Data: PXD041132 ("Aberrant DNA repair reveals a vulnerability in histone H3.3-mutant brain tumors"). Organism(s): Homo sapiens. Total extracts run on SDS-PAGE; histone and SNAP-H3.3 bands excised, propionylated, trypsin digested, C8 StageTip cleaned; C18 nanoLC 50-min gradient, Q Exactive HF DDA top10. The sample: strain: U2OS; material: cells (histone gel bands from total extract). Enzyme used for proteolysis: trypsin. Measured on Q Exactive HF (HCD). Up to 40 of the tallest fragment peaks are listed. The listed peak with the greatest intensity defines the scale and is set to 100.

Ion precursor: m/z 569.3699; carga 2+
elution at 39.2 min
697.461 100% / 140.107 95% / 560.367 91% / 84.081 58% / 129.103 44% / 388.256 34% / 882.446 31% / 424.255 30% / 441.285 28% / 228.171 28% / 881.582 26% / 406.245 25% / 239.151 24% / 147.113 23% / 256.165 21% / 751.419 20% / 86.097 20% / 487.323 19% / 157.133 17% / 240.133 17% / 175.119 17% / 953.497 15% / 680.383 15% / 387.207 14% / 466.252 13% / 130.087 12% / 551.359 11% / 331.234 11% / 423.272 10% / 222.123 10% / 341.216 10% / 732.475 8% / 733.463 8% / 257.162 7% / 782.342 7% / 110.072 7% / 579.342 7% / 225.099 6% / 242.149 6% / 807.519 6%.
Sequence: QKK(prop)PLVGK(prop)K
Chance of being right: 90%
Alternative assignments: n/a
PTMs: propionylation on K3 and propionylation on K8
Share of listed intensity explained: 63%
Backbone bonds with an ion: 6 of 8
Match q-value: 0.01
Protein match: Large ribosomal subunit protein uL4 (RPL4, P36578)
Position in protein: 392-400
Organism: Homo sapiens
Neutral mass: 1136.725 Da
Order not shown by the fragments: Q1-K2, P4-L5
Fragment matches: y6 at 697.461, precursor-H2O++ at 560.367, immonium K-NH3 at 84.081, y1-H2O at 129.103, y3 at 388.256, b3-NH3 at 424.255, b3 at 441.285, y7 at 881.582, b2-H2O at 239.151, y1 at 147.113, immonium L/I at 86.097, y4 at 487.323, b2-NH3 at 240.133, y1-NH3 at 130.087, internal-PLVGK(prop) at 551.359, y2 at 331.234, b3-H2O at 423.272, internal-VGK(prop) at 341.216, b6-H2O at 732.475, b6-NH3 at 733.463, b2 at 257.162, internal-GK(prop) at 242.149